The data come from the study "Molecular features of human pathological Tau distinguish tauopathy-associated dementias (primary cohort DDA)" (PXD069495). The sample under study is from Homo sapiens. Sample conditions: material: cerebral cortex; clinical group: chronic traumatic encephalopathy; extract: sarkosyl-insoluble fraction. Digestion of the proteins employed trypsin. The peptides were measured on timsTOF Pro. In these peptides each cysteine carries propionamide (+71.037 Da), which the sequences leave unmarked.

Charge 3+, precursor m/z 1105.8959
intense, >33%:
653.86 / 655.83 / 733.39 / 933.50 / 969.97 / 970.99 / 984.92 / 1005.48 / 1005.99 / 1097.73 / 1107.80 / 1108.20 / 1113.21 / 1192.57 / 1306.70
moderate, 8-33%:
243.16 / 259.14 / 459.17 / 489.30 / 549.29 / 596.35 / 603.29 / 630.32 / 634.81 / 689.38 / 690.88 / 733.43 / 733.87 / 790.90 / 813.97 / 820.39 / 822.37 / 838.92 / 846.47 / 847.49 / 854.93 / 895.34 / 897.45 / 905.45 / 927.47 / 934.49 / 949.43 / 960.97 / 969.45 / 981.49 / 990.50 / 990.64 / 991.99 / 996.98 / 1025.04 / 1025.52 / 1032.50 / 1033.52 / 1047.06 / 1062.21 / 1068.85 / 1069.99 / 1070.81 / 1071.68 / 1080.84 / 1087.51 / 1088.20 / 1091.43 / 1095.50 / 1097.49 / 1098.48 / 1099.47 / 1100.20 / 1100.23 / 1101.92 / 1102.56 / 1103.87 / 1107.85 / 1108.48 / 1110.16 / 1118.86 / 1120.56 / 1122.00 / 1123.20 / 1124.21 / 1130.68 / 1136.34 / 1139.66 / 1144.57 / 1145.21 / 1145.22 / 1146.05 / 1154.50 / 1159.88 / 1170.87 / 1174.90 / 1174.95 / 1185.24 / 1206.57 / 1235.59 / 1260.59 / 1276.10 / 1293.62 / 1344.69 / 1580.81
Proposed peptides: {"EEIKEPENINAALQETEAPYISIACDLIK": "probable"}
Mods: only the fixed ones | Elemental formula: C145H235N35O51S | Precursor mass error: +2.0 ppm | Matched intensity: 27% | From protein: Reticulon-4 (RTN4, Q9NQC3) | Residues: 675-703 | Taxon: Homo sapiens | Measured neutral mass: 3314.666 Da | Order not fixed by the main ion series: E1-N8, I9-A11, A12-E15, P19-I21, A24-K29
Fragment ions: 733.39 -> y6; 846.47 -> y7; 933.50 -> y8; 1306.70 -> y11; 653.86 -> y11^2; 689.38 -> y12^2; 1025.04 -> y18^2; 969.45 -> b8; 854.93 -> b15^2; 905.45 -> b16^2; 969.97 -> b17^2; 1005.48 -> b18^2; 1235.59 -> b22^2; 960.97 -> b17-H2O^2; 996.98 -> b18-NH3^2; 1100.23 -> parent-NH3^3; 1005.99 -> b18^2 isotope